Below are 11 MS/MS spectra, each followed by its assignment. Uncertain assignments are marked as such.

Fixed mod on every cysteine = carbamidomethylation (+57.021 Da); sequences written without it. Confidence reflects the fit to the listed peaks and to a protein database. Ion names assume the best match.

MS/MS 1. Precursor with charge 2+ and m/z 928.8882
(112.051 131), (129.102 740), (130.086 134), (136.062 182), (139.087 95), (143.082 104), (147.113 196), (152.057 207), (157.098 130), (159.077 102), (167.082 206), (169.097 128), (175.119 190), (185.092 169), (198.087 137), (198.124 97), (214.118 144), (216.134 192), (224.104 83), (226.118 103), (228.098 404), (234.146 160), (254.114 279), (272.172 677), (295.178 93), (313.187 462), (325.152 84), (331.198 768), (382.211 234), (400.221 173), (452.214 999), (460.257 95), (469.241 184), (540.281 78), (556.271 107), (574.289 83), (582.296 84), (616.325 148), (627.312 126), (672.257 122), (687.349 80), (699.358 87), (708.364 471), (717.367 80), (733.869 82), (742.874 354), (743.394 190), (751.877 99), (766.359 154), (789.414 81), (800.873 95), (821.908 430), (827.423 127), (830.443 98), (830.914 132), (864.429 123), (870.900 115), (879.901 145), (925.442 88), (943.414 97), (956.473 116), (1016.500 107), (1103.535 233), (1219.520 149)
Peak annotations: 129.102: y1-H2O, 130.086: y1-NH3, 147.113: y1, 159.077: b2, 216.134: y2-H2O, 228.098: b3-H3PO4, 234.146: y2, 313.187: y3-H2O, 325.152: b4-H3PO4, 331.198: y3, 400.221: y4-H3PO4, 452.214: b9-H3PO4++, 460.257: int(PSKF), 540.281: b6-H3PO4, 574.289: y6-H3PO4, 672.257: y6, 687.349: b7-H3PO4, 717.367: y14-H3PO4++, 766.359: y14++, 800.873: y15-H3PO4++, 879.901: precursor-H3PO4++, 943.414: y9, 1016.500: b10-H3PO4, 1219.520: y11
Likeliest peptide: SAS[+79.9663]PSKFESLASSS[+79.9663]PSK (prob. 90%)

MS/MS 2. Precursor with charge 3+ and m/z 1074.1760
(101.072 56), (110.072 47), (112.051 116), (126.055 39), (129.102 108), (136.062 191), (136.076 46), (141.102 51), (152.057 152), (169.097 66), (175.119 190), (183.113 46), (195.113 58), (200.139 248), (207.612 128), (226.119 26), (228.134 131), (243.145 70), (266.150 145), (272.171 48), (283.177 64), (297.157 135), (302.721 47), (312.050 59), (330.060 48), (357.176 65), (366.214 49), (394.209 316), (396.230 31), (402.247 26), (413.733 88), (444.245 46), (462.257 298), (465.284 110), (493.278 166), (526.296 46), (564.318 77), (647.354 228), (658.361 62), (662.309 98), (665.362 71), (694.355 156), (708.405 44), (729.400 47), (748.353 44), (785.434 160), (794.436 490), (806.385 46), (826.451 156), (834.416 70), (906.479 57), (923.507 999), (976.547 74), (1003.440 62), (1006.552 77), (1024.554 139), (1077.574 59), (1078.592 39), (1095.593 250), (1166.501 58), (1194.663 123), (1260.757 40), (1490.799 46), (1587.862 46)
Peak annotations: 101.072: Imm-Q, 141.102: int(PA-CO), 169.097: int(PA), 175.119: y1, 195.113: int(PP), 200.139: int(QV-CO), 226.119: b2-NH3, 228.134: int(QV), 243.145: b2, 266.150: int(PPA), 297.157: int(PAQ), 394.209: int(QPPA), 402.247: y3, 413.733: y7++, 462.257: y8++, 493.278: int(PPAQV), 526.296: b5-H3PO4, 564.318: int(PPAQVA), 658.361: y5, 729.400: y6, 785.434: y15-H2O++, 794.436: y15++, 806.385: b7-H3PO4, 826.451: y7, 906.479: y8-NH3, 923.507: y8, 1006.552: y9-H2O, 1024.554: y9, 1077.574: y10-H2O, 1095.593: y10, 1194.663: y11, 1490.799: y14, 1587.862: y15
Likeliest peptide: KNS[+79.9663]TLS[+79.9663]ITSNANNQPPAQVATPPAQQQVR (prob. 40%) / KNST[+79.9663]LS[+79.9663]ITSNANNQPPAQVATPPAQQQVR (prob. 20%) / KNS[+79.9663]TLSITS[+79.9663]NANNQPPAQVATPPAQQQVR (prob. 10%) / KNS[+79.9663]TLSIT[+79.9663]SNANNQPPAQVATPPAQQQVR (prob. 10%)

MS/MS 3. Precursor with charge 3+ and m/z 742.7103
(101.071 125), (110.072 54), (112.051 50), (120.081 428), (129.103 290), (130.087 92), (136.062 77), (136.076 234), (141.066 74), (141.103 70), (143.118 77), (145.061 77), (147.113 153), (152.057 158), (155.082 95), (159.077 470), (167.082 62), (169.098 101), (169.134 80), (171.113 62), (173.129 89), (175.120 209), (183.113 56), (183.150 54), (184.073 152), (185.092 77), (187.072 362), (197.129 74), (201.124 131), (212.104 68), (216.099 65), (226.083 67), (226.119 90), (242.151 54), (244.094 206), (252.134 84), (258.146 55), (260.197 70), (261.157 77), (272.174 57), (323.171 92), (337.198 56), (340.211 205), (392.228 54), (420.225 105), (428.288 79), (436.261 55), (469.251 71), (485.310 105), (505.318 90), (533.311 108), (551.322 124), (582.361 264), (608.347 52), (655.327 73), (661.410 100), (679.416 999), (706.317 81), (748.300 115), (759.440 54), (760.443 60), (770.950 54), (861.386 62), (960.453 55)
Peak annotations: 129.103: y1-H2O, 130.087: y1-NH3, 147.113: y1, 159.077: a2, 187.072: b2, 216.099: a3, 226.083: b3-H2O, 226.119: int(GPA), 244.094: b3, 252.134: int(PPG), 258.146: int(GSL), 260.197: y2, 323.171: int(PGPA), 340.211: y7++, 420.225: int(PPGPA), 428.288: y4, 485.310: y5, 533.311: int(PPGPAL), 582.361: y6, 679.416: y7, 748.300: int(PRT[+79.9663]PTD), 770.950: y15-H3PO4++
Likeliest peptide: DAGSGSLPRT[+79.9663]PTDLVPPGPALK (prob. 65%) / DAGSGSLPRTPT[+79.9663]DLVPPGPALK (prob. 20%)

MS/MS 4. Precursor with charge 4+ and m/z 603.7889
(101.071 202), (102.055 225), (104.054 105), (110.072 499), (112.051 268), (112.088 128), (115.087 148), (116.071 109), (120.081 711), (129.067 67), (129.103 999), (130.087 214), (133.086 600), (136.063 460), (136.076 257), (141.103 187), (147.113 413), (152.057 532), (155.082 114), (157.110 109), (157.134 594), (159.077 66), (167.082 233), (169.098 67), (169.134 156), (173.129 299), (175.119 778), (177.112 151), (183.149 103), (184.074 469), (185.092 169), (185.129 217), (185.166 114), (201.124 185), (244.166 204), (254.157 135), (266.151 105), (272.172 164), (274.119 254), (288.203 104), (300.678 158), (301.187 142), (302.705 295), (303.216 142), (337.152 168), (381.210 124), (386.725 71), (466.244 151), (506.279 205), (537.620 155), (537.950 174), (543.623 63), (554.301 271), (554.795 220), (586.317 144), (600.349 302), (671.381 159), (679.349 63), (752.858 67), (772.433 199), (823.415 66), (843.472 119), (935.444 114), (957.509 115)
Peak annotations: 102.055: Imm-E, 112.088: Imm-R-NH3, 157.110: y1-H2O, 157.134: a2, 175.119: y1, 185.129: b2, 300.678: y5++, 303.216: y2, 386.725: y7++, 600.349: y5, 671.381: y6, 772.433: y7, 843.472: y8, 957.509: y9
Likeliest peptide: ALS[+79.9663]LASTKGGSSDAENATAPAEKR (prob. 35%) / ALSLAS[+79.9663]TKGGSSDAENATAPAEKR (prob. 20%) / ALSLASTKGGSS[+79.9663]DAENATAPAEKR (prob. 10%) / ALSLASTKGGS[+79.9663]SDAENATAPAEKR (prob. 10%)

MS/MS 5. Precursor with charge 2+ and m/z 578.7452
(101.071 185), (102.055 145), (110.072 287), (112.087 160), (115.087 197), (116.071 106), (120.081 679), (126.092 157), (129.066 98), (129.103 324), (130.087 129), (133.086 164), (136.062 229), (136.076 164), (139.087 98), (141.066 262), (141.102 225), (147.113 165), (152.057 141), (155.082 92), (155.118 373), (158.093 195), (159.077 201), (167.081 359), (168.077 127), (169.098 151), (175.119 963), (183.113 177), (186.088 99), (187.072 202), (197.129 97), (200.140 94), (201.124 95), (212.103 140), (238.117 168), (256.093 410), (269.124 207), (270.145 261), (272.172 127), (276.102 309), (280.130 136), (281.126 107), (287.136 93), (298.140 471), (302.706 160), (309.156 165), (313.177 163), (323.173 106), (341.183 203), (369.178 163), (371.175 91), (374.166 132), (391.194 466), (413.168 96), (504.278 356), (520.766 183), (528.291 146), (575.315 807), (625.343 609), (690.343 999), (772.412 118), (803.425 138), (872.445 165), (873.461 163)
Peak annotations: 102.055: Imm-E, 112.087: Imm-R-NH3, 158.093: y1-NH3, 159.077: a2, 175.119: y1, 187.072: b2, 256.093: b3-H3PO4, 287.136: y2-NH3, 369.178: b4-H3PO4, 374.166: y3-NH3, 391.194: y3, 504.278: y4, 575.315: y5, 690.343: y6, 803.425: y7, 872.445: y8-H3PO4
Likeliest peptide: ADS[+79.9663]LDALSER (prob. 99%)
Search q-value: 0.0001

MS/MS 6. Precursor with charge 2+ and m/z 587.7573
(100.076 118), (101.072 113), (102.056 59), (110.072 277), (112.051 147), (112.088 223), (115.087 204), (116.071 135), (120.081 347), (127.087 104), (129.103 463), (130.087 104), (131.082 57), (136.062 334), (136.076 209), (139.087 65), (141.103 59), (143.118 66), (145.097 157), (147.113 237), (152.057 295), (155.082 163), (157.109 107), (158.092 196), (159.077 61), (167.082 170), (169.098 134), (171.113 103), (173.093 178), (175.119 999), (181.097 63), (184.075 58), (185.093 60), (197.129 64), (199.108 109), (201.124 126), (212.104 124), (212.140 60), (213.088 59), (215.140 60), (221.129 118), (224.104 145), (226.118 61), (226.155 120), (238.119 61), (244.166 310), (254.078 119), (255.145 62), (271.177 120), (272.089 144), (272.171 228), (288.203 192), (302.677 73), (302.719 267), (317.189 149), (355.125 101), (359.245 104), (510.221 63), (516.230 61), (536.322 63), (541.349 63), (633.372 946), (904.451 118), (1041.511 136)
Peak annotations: 112.088: Imm-R-NH3, 120.081: Imm-F, 145.097: a2, 155.082: b2-H2O, 157.109: y1-H2O, 158.092: y1-NH3, 173.093: b2, 175.119: y1, 271.177: y2-NH3, 288.203: y2, 317.189: y5++, 536.322: y4, 633.372: y5, 904.451: y8-H3PO4
Likeliest peptide: ATSS[+79.9663]DPTFLR (prob. 55%) / ATS[+79.9663]SDPTFLR (prob. 35%)

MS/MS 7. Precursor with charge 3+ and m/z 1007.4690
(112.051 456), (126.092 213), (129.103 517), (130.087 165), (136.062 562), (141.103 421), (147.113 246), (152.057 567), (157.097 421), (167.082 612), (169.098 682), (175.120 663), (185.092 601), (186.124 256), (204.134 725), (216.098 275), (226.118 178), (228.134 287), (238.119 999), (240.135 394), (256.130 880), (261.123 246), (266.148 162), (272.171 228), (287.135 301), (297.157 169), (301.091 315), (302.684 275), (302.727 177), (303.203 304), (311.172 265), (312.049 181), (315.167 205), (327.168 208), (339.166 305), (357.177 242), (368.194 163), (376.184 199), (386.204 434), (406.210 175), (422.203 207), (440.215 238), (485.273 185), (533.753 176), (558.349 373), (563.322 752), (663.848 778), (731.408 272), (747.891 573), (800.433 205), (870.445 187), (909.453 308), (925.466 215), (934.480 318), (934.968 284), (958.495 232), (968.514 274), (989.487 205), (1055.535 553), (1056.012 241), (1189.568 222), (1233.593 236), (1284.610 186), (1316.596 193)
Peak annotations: 157.097: a2, 167.082: b2-H2O, 175.120: y1, 185.092: b2, 216.098: int(GAS), 226.118: int(APG), 228.134: a3, 238.119: b3-H2O, 256.130: b3, 287.135: int(GASA), 297.157: int(NLS-H2O), 315.167: int(NLS), 327.168: int(ASPA), 339.166: b4-H2O, 357.177: b4, 386.204: int(NLSA), 440.215: b5-H2O, 558.349: y4, 663.848: y12++, 747.891: y14++, 870.445: y17++, 925.466: y19-H2O++, 934.480: y19++, 1055.535: y22++
Likeliest peptide: PSATTAS[+79.9663]TNGANGASASPAPGNLSANDNIRR (prob. 60%) / PSATTAST[+79.9663]NGANGASASPAPGNLSANDNIRR (prob. 20%) / PSATT[+79.9663]ASTNGANGASASPAPGNLSANDNIRR (prob. 10%)

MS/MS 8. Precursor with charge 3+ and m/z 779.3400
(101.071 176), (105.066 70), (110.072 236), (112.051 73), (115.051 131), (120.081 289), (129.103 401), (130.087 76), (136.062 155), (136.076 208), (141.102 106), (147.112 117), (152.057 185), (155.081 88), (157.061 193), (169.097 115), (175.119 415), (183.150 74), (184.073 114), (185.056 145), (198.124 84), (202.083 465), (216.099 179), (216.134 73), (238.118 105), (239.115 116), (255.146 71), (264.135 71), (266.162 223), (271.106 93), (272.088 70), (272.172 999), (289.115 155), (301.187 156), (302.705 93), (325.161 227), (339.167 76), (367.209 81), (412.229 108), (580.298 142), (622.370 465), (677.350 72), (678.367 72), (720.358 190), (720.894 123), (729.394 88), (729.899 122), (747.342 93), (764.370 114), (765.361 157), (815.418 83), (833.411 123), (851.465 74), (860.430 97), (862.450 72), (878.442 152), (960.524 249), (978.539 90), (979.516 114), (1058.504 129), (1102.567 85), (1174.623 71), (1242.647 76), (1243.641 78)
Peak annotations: 101.071: Imm-Q, 110.072: Imm-H, 120.081: Imm-F, 136.076: Imm-Y, 175.119: y1, 184.073: b2-H2O, 185.056: b2-NH3, 202.083: b2, 216.099: int(SQ), 239.115: int(TH), 255.146: y2-NH3, 266.162: int(HK), 271.106: b3-H2O, 272.088: b3-NH3, 272.172: y2, 289.115: b3, 367.209: int(THK), 412.229: y4-H3PO4, 622.370: y6-H3PO4, 1058.504: y10-H3PO4
Likeliest peptide: SNSQSYFTHKPTGT[+79.9663]PLAS[+79.9663]PR (prob. 60%) / SNSQSYFTHKPT[+79.9663]GTPLAS[+79.9663]PR (prob. 15%) / SNSQSY[+79.9663]FTHKPTGTPLAS[+79.9663]PR (prob. 5%) / SNSQSYFT[+79.9663]HKPTGTPLAS[+79.9663]PR (prob. 5%)

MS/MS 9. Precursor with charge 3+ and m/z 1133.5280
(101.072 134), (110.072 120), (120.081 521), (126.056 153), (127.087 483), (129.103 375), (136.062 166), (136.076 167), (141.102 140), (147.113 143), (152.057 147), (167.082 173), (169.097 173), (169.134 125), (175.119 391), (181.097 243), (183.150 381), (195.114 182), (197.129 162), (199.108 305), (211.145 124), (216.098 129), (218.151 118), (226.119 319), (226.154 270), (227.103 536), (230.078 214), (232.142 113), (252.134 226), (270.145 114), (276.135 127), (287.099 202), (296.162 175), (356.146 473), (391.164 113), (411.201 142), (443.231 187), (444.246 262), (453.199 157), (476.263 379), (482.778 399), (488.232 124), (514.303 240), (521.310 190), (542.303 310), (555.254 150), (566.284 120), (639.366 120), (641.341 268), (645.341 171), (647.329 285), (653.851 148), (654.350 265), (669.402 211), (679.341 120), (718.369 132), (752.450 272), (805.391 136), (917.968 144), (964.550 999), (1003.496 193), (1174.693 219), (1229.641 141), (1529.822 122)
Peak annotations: 101.072: Imm-Q, 120.081: Imm-F, 129.103: y1-H2O, 147.113: y1, 197.129: b4-NH3++, 218.151: y2, 226.154: b2, 296.162: int(PPT), 356.146: int(PEE), 391.164: int(FQD), 444.246: y4, 453.199: int(PEEP), 482.778: y9++, 521.310: b5-H2O, 566.284: int(PEEPI), 654.350: b6, 669.402: y6, 964.550: y9, 1174.693: y11, 1529.822: y14
Likeliest peptide: KPALEDEDS[+79.9663]DVEFQDAPEEPIPPTPKPEAK (prob. 90%)
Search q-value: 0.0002

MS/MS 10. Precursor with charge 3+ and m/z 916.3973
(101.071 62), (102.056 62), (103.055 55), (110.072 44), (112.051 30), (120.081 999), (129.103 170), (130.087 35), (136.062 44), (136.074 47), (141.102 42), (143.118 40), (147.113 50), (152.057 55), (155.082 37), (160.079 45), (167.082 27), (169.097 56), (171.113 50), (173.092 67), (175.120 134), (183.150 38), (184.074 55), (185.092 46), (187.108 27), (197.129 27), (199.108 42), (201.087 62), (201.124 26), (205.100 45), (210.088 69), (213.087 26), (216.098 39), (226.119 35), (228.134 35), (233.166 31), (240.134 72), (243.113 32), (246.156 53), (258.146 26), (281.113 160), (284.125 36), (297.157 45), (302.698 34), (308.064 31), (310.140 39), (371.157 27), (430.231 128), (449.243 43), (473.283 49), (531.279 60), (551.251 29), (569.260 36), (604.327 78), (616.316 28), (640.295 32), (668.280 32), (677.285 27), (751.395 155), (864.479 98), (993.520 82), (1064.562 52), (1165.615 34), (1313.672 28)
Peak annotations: 102.056: Imm-E, 120.081: Imm-F, 155.082: int(AT-H2O), 173.092: int(AT), 175.120: y1, 185.092: int(PD-CO), 201.087: int(AE), 213.087: int(PD), 216.098: int(NT), 228.134: int(NI), 246.156: y2, 310.140: int(PPD), 371.157: int(PDSA), 473.283: y4, 569.260: int(PPDSAT), 604.327: y5, 751.395: y6, 864.479: y7, 993.520: y8, 1064.562: y9, 1165.615: y10
Likeliest peptide: MT[+79.9663]PPDSATAASDNENTAEIFMNIAR (prob. 30%) / MTPPDSATAAS[+79.9663]DNENTAEIFMNIAR (prob. 25%) / MTPPDS[+79.9663]ATAASDNENTAEIFMNIAR (prob. 15%) / MTPPDSAT[+79.9663]AASDNENTAEIFMNIAR (prob. 15%)

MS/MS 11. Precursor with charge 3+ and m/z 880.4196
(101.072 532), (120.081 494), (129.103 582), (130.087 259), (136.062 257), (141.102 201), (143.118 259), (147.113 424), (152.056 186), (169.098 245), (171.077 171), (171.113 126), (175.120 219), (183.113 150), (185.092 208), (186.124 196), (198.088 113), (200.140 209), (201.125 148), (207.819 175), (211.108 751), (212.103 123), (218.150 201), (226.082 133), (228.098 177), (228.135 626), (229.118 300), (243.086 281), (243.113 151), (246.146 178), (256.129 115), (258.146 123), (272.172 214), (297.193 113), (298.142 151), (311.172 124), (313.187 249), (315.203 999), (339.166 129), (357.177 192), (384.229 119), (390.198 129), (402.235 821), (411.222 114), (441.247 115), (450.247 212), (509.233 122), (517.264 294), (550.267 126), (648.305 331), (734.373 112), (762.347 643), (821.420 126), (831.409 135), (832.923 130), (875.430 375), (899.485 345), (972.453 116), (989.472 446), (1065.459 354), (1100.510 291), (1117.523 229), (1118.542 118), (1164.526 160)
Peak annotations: 101.072: Imm-Q, 129.103: y1-H2O, 130.087: y1-NH3, 141.102: int(PA-CO), 143.118: int(GI-CO), 147.113: y1, 169.098: int(PA), 171.113: int(GI), 185.092: int(PS), 200.140: y2-H2O, 201.125: a2, 211.108: b2-H2O, 218.150: y2, 228.135: int(VQ), 229.118: b2, 256.129: int(SPA), 258.146: int(SGI), 297.193: y3-H2O, 313.187: int(PSK), 315.203: y3, 339.166: b3-H2O, 357.177: b3, 402.235: y4, 441.247: int(PSKQ), 517.264: y5, 550.267: y10-H2O++, 648.305: y6, 762.347: y7, 875.430: y8, 972.453: y9-NH3, 989.472: y9, 1065.459: b9, 1100.510: y10-NH3, 1117.523: y10, 1164.526: b10
Likeliest peptide: [+42.0106]-SVQTS[+79.9663]PSKQVTSGIQNLNMDSPAK (prob. 65%) / [+42.0106]-SVQTSPS[+79.9663]KQVTSGIQNLNMDSPAK (prob. 25%) / [+42.0106]-SVQT[+79.9663]SPSKQVTSGIQNLNMDSPAK (prob. 5%)

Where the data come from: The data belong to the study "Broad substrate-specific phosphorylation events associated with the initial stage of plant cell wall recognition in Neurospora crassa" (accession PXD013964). The sample material stems from Neurospora crassa. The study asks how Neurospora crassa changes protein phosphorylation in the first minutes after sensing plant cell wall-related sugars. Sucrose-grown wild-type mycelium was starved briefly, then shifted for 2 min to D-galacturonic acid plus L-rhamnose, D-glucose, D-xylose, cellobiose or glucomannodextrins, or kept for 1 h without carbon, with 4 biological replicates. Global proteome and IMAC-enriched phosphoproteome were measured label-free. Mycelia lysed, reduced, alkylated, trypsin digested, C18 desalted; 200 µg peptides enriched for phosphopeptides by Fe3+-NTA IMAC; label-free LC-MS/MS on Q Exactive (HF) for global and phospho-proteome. The protease here was trypsin.